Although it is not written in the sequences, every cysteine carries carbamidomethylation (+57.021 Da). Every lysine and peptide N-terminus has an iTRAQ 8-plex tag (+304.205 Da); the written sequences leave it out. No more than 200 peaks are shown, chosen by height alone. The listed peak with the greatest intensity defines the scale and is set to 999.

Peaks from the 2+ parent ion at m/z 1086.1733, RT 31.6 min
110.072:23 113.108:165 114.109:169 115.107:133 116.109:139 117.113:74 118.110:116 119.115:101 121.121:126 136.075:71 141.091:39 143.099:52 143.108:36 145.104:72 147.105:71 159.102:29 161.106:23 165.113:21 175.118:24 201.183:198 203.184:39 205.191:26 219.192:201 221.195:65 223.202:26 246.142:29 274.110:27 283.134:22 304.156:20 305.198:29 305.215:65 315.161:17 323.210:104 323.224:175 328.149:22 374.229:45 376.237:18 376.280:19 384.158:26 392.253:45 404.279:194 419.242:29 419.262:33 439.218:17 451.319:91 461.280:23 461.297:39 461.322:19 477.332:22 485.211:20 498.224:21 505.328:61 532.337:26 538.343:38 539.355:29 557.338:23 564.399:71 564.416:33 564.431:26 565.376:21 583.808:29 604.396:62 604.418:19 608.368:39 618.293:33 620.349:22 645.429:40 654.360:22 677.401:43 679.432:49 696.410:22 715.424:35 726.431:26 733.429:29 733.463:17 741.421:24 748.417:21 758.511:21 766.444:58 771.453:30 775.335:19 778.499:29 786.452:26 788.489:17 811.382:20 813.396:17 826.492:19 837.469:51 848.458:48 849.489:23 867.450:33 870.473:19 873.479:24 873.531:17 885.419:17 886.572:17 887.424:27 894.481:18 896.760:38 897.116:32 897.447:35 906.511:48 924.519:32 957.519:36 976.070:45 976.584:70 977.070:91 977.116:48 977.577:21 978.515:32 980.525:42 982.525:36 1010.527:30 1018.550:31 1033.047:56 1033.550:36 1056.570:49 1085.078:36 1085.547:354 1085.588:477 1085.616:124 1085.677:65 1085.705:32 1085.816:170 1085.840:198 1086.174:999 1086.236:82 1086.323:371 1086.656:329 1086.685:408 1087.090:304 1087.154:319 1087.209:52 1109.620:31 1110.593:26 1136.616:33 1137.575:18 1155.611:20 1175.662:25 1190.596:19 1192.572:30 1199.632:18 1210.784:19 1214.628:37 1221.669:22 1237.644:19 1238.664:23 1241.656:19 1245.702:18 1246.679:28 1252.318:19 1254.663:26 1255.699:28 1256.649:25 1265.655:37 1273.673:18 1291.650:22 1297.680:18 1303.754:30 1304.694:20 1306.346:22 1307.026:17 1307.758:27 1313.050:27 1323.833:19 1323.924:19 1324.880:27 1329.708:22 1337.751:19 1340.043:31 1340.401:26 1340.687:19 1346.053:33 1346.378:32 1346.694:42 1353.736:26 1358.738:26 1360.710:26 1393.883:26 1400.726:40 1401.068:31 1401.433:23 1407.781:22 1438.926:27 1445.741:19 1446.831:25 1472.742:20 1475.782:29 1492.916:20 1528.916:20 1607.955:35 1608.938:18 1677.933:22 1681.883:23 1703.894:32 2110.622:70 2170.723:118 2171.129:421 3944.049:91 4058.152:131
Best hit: SIVEDLKVDLK
Assignment confidence: 90%
Other contenders: n/a
Molecular formula: C77[13C]21H171N22[15N]3O28; Error: -0.9 ppm; Protein match: Uncharacterized protein (Ahy_B05g075272, A0A444Z0X7); Observed mass: 2170.332 Da; Order taken from the database: none
Matched peaks: 113.11 [tag reporter]; 114.11 [tag reporter]; 115.11 [tag reporter]; 116.11 [tag reporter]; 117.11 [tag reporter]; 118.11 [tag reporter]; 119.12 [tag reporter]; 121.12 [tag reporter]; 305.22 [whole tag]; 392.25 [b1]; 451.32 [y1]; 477.33 [a2]; 505.33 [b2]; 564.40 [y2]; 604.40 [b3]; 679.43 [y3]; 715.42 [b4-H2O]; 733.43 [b4]; 778.50 [y4]; 848.46 [b5]; 1086.17 [parent²⁺]; 1210.78 [y5]; 1438.93 [y7]; 1492.92 [b8]; 1607.96 [b9]

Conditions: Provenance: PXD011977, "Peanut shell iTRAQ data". Biological source: Arachis hypogaea. Sample conditions: run type: fraction series; material: shell; extract: high-pH reversed-phase peptide fraction; itraq channels: mixed treatment conditions. Protein digestion was performed with trypsin. Which instrument? TripleTOF 5600.